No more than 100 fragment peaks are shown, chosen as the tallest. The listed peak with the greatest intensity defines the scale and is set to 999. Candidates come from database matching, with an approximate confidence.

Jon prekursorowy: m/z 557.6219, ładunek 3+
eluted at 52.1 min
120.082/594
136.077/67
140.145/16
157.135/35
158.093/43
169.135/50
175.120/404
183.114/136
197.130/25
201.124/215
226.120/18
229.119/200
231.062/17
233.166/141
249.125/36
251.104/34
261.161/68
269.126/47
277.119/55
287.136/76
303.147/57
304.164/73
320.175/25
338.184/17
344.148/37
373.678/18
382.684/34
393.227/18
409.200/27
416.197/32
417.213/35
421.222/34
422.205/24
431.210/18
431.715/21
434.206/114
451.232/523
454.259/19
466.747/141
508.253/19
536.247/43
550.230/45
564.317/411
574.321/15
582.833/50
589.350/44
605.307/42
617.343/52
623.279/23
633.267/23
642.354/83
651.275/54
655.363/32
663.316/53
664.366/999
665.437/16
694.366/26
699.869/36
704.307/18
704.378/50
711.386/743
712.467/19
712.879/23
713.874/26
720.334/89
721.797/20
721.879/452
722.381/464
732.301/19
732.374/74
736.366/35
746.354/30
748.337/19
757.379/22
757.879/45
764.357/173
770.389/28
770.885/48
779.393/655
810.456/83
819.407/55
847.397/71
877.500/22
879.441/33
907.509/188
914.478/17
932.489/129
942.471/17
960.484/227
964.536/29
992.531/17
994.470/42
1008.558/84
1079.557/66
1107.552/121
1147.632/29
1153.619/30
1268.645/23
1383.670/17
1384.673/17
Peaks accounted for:
m/z 175.120: y1
m/z 304.164: y2
m/z 451.232: y3
m/z 226.120: y3^2+
m/z 564.317: y4
m/z 711.386: y5
m/z 810.456: y6
m/z 907.509: y7
m/z 454.259: y7^2+
m/z 1008.558: y8
m/z 582.833: y9^2+
m/z 664.366: y10^2+
m/z 721.879: y11^2+
m/z 779.393: y12^2+
m/z 229.119: b2
m/z 344.148: b3
m/z 663.316: b5
m/z 764.357: b6
m/z 382.684: b6^2+
m/z 431.210: b7^2+
m/z 960.484: b8
m/z 1107.552: b9
m/z 158.093: y1-17
m/z 287.136: y2-17
m/z 434.206: y3-17
m/z 694.366: y5-17
m/z 1147.632: y9-17
m/z 574.321: y9-17^2+
m/z 655.363: y10-18^2+
m/z 712.879: y11-18^2+
m/z 770.389: y12-18^2+
m/z 770.885: y12-17^2+
m/z 746.354: b6-18
m/z 373.678: b6-18^2+
m/z 422.205: b7-18^2+
m/z 942.471: b8-18
m/z 201.124: a2
m/z 736.366: a6
m/z 932.489: a8
m/z 1079.557: a9
m/z 169.135: internal PV-28
m/z 197.130: internal PV
m/z 231.062: internal DD
m/z 233.166: internal FI-28
m/z 249.125: internal FE-28
m/z 261.161: internal FI
m/z 277.119: internal FE
m/z 320.175: internal YR
m/z 421.222: internal YRT
m/z 536.247: internal DYRT
m/z 550.230: internal DDYR
m/z 120.082: F immonium
m/z 136.077: Y immonium
m/z 722.381: y11^2+ M+1
Top candidate: LDDYRTPVFIFER
Est. probability: 0.99
Elemental formula: C78H115N19O22
Monoisotopic mass: 1669.8464 Da
Error: -1.5 ppm
Explained intensity: 82%
Cleavages seen: 12 of 12
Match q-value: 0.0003
Neutral mass: 1669.844 Da

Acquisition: The protease used was trypsin. Setup: Orbitrap Exploris 480, HCD.